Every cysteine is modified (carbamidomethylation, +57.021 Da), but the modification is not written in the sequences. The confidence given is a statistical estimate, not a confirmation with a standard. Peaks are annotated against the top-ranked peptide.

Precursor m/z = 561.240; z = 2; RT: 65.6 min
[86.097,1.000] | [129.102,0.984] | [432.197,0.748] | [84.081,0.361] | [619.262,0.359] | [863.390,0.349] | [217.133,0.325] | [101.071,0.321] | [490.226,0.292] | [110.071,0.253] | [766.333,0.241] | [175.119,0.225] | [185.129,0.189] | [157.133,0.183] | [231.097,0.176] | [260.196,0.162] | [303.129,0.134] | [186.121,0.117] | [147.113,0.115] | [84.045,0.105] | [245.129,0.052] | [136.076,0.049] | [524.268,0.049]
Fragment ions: {"y1+": 175.119, "y4+": 490.226, "y5+": 619.262, "y6+": 766.333, "y7+": 863.390, "y7++": 432.197, "a2+": 231.097, "imm. E-H2O": 84.045}
Candidate: EEPFEGEER (firm, 99%)
Modified residues: none
Bonds covered: 5 of 8
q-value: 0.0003
From protein: 2,3-bisphosphoglycerate-independent phosphoglycerate mutase (gpmI, Q88CX4)
Location: 346-354
Organism: Pseudomonas putida
Precursor neutral mass: 1120.465 Da

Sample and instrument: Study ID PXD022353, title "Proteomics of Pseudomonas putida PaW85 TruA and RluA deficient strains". Source organism: Pseudomonas putida KT2440. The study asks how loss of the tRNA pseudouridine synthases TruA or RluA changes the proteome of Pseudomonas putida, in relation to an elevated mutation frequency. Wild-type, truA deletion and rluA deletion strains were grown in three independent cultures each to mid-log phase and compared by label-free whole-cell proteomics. Sample conditions: strain: PaW85 (KT2440 isogenic); material: whole cells; genotype: wild type; medium: M9 glucose + casamino acids; time: mid-log phase. The proteins had been digested by trypsin. Instrument = LTQ Orbitrap XL.